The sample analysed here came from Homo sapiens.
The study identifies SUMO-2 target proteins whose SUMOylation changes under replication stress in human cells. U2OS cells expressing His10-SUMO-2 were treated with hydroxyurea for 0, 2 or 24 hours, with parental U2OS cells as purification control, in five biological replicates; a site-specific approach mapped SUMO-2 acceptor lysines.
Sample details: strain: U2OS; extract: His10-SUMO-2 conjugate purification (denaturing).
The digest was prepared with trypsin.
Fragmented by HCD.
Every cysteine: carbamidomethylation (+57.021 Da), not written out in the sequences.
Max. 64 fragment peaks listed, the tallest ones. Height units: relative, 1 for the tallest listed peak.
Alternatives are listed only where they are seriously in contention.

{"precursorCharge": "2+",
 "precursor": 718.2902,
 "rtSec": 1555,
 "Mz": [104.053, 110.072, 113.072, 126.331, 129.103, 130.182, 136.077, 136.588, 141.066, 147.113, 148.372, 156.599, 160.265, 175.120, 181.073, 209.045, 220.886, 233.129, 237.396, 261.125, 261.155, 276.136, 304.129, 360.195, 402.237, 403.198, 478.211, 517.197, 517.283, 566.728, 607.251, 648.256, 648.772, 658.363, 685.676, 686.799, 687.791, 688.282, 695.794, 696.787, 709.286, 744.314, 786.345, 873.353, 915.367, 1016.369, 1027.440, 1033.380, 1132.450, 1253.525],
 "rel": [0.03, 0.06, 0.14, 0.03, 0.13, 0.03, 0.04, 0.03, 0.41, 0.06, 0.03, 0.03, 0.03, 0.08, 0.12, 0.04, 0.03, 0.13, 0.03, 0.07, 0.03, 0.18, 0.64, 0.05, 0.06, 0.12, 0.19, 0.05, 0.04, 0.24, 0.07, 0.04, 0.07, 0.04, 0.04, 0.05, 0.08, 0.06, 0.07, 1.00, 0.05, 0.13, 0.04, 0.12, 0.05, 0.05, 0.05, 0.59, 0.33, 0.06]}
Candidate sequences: {"(carb)-PYVCEHEGCNK": "almost certain"}
Mods: carbamylation on the N-terminus
Formula: C58H86N18O21S2
Backbone bonds with an ion: 9 of 10
Precursor neutral mass: 1434.566 Da
Order taken from the database: G8-C9
Interpreted peaks:
- 304.129: b2
- 1033.380: y8
- 141.066: b1
- 1132.450: y9
- 566.728: y9^2
- 478.211: y4
- 276.136: a2
- 113.072: a1
- 129.103: y1-H2O
- 744.314: y6
- 403.198: b3
- 873.353: y7
- 607.251: y5
- 147.113: y1
- 110.072: immonium H
- 517.197: y8^2
- 709.286: prec-H2O^2
- 648.256: y10^2
- 136.077: immonium Y
- 261.155: y2